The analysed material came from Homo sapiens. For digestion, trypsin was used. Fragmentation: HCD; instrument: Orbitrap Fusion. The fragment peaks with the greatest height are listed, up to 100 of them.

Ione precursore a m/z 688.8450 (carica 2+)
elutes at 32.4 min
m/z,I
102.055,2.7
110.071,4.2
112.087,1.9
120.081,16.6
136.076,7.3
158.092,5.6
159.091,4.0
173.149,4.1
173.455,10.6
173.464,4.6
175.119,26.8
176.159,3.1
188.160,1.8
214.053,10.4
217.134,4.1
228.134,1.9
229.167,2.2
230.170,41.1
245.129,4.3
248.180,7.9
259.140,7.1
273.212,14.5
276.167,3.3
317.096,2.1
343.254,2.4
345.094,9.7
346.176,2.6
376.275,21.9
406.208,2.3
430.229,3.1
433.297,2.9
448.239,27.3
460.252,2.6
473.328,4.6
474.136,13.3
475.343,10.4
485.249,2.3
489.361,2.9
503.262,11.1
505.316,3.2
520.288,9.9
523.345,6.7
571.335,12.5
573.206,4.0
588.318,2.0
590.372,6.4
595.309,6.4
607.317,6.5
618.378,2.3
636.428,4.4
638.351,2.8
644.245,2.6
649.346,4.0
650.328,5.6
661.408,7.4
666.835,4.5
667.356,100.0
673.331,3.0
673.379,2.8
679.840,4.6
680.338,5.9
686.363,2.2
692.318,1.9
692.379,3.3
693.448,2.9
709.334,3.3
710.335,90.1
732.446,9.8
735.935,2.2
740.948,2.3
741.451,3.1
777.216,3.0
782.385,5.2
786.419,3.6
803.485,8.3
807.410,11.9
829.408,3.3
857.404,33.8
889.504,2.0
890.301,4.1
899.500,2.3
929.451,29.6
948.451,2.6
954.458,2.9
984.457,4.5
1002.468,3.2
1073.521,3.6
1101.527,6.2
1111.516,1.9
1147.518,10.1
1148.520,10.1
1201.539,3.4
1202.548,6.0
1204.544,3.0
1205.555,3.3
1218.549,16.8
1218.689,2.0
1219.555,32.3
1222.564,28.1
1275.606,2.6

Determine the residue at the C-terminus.
R, that is, arginine.

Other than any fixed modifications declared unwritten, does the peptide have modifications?
Yes, as follows: a TMT 6/10/11-plex tag on the N-terminus and dioxidation on W1.

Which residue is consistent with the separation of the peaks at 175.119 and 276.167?
Here the gap is 101.048, a match for threonine (T) with its residue mass of 101.048.

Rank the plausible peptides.
(+229.16)-W(+31.99)FDFPFTR - highly likely, 90%

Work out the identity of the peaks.
667.356 (y5); 710.335 (b3); 230.170 (intact tag); 857.404 (b4); 929.451 (y7); 448.239 (b1); 175.119 (y1); 120.081 (F immonium); 503.262 (y4-NH3); 520.288 (y4); 259.140 (y2-NH3); 595.309 (b2); 1101.527 (b6); 680.338 (parent-NH3 2+); 650.328 (y5-NH3); 158.092 (y1-NH3); 782.385 (y6); 679.840 (parent-H2O 2+); 245.129 (int. FP); 217.134 (int. FP-CO); 159.091 (W immonium); 649.346 (y5-H2O); 276.167 (y2); 829.408 (a4); 954.458 (b5); 346.176 (int. PFT); 406.208 (y3-NH3); 112.087 (R-NH3 immonium); 692.318 (b3-H2O)

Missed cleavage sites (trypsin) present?
No missed cleavages.

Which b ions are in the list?
b1, b2, b3, b4, b5 and b6.